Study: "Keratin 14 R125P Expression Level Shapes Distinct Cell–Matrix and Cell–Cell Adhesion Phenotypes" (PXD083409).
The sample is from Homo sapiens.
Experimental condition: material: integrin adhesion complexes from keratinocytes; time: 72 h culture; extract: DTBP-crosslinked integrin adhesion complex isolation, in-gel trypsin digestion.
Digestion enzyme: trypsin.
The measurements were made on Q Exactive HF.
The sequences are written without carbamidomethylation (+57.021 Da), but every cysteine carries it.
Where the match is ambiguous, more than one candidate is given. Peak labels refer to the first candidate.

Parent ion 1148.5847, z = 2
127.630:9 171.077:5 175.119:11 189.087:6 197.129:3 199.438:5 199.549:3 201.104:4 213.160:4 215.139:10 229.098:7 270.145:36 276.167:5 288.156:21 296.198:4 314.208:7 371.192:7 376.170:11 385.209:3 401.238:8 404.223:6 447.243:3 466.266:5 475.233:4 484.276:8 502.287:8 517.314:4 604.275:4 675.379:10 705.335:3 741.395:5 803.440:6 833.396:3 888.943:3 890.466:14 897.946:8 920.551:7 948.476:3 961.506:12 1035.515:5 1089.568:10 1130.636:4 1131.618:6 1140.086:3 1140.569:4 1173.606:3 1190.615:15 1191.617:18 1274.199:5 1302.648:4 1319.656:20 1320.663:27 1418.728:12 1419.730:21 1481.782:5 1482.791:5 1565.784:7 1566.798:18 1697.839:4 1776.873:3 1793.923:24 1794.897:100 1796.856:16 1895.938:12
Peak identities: no assignments
Proposed peptide: none found
Observed mass: 2295.155 Da